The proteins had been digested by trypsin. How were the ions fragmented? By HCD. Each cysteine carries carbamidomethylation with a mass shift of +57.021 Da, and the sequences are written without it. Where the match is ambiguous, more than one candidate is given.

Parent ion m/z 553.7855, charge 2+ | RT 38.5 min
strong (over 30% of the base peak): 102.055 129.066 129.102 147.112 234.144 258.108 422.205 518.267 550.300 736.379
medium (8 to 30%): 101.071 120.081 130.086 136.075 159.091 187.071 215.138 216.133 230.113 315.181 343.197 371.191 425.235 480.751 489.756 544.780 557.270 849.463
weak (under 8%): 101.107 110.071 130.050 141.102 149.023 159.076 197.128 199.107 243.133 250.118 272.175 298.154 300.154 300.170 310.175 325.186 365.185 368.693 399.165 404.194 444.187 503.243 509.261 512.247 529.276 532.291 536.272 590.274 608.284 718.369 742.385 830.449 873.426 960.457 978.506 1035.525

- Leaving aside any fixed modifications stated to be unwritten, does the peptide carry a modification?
  No reportable modification.

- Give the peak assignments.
  y1	147.11
y2	234.14
y3	365.19
y4	422.21
y5	550.30
y6	736.38
y6++	368.69
y7	849.46
y7++	425.24
y8	978.51
y8++	489.76
y9	1035.53
y9++	518.27
b2	129.07
b3	258.11
b4	371.19
b5	557.27
b7	742.39
b8	873.43
b9	960.46
y1-H2O	129.10
y1-NH3	130.09
y2-H2O	216.13
y4-H2O	404.19
y5-H2O	532.29
y6-H2O	718.37
y8-H2O++	480.75
y9-H2O++	509.26
a2	101.07
a3	230.11
a4	343.20
a5	529.28
precursor-H2O++	544.78
internal GE-CO	159.08
internal GE	187.07
internal EI-CO	215.14
internal EI	243.13
internal IW-CO	272.18
internal GEI	300.15
internal IW	300.17
internal WK	315.18
internal WKGM	503.24
imm K	101.11
imm E	102.06
imm W	159.09

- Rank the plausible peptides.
  - AGEIWKGMSK (prob. 0.99)

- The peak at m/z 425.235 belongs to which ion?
  The signal at m/z 425.235 is annotated y7++: the last 7 residues (IWKGMSK), charge 2+.

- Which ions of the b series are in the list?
  b2, b3, b4, b5, b7, b8 and b9.